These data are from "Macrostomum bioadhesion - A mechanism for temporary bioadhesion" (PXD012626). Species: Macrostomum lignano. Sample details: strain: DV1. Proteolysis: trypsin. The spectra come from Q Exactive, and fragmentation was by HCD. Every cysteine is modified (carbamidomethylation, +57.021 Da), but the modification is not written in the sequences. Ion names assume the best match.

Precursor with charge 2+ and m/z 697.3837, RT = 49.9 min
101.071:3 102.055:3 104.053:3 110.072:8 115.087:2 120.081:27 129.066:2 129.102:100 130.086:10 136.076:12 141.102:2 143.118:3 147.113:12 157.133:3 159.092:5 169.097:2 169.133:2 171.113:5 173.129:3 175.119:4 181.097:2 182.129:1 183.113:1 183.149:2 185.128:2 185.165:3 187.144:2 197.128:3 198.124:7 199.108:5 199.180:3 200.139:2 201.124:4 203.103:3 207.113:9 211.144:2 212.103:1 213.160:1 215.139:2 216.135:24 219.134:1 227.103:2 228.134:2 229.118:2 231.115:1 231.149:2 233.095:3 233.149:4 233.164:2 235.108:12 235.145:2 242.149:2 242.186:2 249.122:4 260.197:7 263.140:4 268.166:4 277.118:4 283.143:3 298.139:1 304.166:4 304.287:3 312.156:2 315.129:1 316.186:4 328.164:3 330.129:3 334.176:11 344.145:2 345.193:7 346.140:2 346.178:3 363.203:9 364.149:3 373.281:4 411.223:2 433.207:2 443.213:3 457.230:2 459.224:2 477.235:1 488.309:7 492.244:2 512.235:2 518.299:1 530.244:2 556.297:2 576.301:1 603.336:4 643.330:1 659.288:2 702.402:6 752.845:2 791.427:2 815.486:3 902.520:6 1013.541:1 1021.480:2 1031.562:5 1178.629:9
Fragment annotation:
102.055 → imm E
120.081 → imm F
129.102 → y1-H2O+
130.086 → y1-NH3+
147.113 → y1+
198.124 → b2-H2O+
199.108 → b2-NH3+
216.135 → b2+
242.186 → y2-H2O+
260.197 → y2+
330.129 → internal-VDD
344.145 → internal-DDL
345.193 → b3-H2O+
346.140 → internal-FES-H2O
346.178 → b3-NH3+
363.203 → b3+
364.149 → internal-FES
373.281 → y3+
443.213 → internal-LVDD
457.230 → internal-DDLI
477.235 → internal-FESL
488.309 → y4+
492.244 → b4+
603.336 → y5+
702.402 → y6+
791.427 → b7+
815.486 → y7+
902.520 → y8+
1013.541 → y9-H2O+
1021.480 → b9+
1031.562 → y9+
1178.629 → y10+
Sequences that fit:
#1 SKFESLVDDLIK | near certain
Mods: none | Precursor mass error: +2.0 ppm | Bonds covered: 10 of 11 | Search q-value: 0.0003 | Measured neutral mass: 1392.753 Da | Order not fixed by the main ion series: S1-K2